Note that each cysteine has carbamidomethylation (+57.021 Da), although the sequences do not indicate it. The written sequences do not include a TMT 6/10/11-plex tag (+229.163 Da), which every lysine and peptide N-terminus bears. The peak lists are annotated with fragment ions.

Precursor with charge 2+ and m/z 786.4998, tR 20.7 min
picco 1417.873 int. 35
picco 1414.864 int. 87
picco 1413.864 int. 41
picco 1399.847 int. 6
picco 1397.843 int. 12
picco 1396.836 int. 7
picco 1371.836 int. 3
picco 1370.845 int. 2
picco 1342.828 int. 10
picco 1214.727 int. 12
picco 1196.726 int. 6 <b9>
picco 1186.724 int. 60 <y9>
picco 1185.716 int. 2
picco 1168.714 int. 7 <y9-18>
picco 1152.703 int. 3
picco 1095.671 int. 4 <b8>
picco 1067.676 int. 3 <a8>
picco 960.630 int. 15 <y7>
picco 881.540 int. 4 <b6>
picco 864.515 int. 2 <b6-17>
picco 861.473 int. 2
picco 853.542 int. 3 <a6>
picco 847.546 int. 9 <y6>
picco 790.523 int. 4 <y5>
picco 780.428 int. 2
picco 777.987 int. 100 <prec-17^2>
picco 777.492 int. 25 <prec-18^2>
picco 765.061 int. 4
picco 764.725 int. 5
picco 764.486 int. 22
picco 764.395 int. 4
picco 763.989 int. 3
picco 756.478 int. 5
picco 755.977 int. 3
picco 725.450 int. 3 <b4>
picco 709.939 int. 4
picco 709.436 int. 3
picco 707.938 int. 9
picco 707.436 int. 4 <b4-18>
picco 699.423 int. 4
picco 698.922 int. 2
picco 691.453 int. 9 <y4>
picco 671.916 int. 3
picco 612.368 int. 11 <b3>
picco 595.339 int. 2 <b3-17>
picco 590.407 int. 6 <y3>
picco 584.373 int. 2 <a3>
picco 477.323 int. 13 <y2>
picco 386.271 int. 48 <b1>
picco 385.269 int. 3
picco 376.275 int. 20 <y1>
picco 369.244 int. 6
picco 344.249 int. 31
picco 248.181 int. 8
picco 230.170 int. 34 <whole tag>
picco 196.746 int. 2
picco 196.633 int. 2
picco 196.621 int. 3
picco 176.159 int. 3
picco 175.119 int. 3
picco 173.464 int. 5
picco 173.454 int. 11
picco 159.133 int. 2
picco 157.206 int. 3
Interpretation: RPELGVTLTK
Conf.: 99%
PTMs: only the fixed ones | Precursor mass error: +2.4 ppm | Share of listed intensity explained: 51% | Protein match: Glycogenin-1 (GYG1, P46976) | Protein positions: 77-86 | Protein's organism: Homo sapiens | Observed mass: 1570.985 Da

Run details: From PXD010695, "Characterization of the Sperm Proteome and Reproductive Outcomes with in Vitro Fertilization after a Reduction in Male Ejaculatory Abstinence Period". Sample: Homo sapiens. The peptides come from proteins digested with trypsin. For these measurements the instrument was Orbitrap Fusion and fragmentation was done by HCD.